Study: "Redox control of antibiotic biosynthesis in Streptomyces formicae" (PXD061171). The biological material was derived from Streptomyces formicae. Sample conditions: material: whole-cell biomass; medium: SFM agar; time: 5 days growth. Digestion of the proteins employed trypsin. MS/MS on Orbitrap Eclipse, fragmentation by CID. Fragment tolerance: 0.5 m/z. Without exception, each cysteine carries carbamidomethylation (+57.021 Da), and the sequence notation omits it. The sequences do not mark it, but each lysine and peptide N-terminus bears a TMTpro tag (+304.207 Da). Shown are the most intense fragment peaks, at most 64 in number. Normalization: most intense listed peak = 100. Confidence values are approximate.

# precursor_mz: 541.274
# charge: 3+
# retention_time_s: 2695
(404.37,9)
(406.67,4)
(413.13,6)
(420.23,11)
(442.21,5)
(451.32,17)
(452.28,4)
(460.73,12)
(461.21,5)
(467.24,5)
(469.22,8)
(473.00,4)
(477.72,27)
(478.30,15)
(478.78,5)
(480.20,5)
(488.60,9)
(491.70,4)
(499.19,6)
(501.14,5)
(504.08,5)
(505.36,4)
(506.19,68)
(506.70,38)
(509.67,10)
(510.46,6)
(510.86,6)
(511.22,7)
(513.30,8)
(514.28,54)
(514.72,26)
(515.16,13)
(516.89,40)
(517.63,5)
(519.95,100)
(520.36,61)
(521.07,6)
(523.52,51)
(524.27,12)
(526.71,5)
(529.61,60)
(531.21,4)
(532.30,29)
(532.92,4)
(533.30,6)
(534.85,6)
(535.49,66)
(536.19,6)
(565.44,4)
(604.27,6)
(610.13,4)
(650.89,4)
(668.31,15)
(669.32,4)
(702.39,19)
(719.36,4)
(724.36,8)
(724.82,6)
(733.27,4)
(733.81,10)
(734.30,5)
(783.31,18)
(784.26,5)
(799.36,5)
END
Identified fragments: 506.19 = b7 2+, 535.49 = p-H2O 3+, 477.72 = b6 2+, 702.39 = b4, 783.31 = y7, 668.31 = y6, 460.73 = y8 2+, 420.23 = b5 2+, 404.37 = b1, 724.36 = b11 2+, 784.26 = y7 13C, 669.32 = y6 13C
ID: VPSNHDGM[+15.9949]AAFR
Posterior probability: 99%
Not ruled out: none in contention
Share of listed intensity explained: 26%; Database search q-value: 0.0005; Taxon: Streptomyces formicae; Neutral mass: 1620.800 Da; Order taken from the database: P2-N4, M8-F11